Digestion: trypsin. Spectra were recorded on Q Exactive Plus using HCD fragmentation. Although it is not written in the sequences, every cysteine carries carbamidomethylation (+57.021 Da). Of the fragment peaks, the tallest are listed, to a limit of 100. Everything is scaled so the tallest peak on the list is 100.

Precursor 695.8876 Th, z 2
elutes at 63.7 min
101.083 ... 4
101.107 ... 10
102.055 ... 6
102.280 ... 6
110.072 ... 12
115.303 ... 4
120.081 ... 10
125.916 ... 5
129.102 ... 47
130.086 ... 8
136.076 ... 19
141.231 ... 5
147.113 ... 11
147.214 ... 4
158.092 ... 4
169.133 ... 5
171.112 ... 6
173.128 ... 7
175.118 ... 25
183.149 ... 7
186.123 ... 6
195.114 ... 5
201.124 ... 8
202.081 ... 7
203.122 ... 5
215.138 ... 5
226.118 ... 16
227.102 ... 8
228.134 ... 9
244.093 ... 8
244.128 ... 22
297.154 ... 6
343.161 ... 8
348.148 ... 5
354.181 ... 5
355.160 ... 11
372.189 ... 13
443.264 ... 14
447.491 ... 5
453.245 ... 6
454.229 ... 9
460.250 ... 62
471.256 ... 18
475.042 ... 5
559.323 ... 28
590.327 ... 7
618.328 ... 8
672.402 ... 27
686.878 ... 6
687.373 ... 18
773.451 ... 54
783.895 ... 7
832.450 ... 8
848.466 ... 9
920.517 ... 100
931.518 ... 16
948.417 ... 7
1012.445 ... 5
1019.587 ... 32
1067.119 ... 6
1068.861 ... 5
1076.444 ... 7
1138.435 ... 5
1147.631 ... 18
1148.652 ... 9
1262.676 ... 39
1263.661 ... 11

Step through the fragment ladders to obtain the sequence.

The precursor ion (m/z 695.8876, charge 2+) has a neutral mass of 1389.761 Da.

y ions read from the C-terminal end; the starting point is water plus a proton (19.018):
y1 175.118: +156.100 = R
y(n) 460.250: +285.132 = a gap consistent with E + R, or V + W
y(n) 559.323: +99.073 = V
y(n) 672.402: +113.079 = L/I
y(n) 773.451: +101.049 = T
y(n) 920.517: +147.066 = F
y(n) 1019.587: +99.070 = V
y(n) 1147.631: +128.044 = Q
y(n) 1262.676: +115.045 = D
Final y -> MH+: 128.09 = K

b ladder from the N-terminus, baseline proton = 1.007:
b2 244.128: +243.121 = a gap consistent with D + K, or G + W, or R + S
b3 372.189: +128.061 = Q
b4 471.256: +99.067 = V
b5 618.328: +147.072 = F
b7 832.450: +214.122 = a gap consistent with L/I + T
b8 931.518: +99.068 = V

Partial sequence: KDQVFTLV<gap 285.132>R. Each L may be isoleucine.

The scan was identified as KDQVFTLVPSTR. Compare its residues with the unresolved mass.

Gap 285.132 -> PST (285.132)
The whole peptide comes to 1389.762 Da, against 1389.761 measured.

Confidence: very strong
Ions assigned: y1 at 175.118; y4 at 460.250; y5 at 559.323; y6 at 672.402; y7 at 773.451; y8 at 920.517; y9 at 1019.587; y10 at 1147.631; y11 at 1262.676; b2 at 244.128; b3 at 372.189; b4 at 471.256; b5 at 618.328; b7 at 832.450; b8 at 931.518; y1-17 at 158.092; b2-18 at 226.118; b2-17 at 227.102; b3-18 at 354.181; b3-17 at 355.160; b4-18 at 453.245; b4-17 at 454.229; a1 at 101.107; a5 at 590.327; p-18^2+ at 686.878; p-17^2+ at 687.373; int. TL at 215.138; int. QV at 228.134; int. DQ at 244.093; int. DQV at 343.161; F immonium at 120.081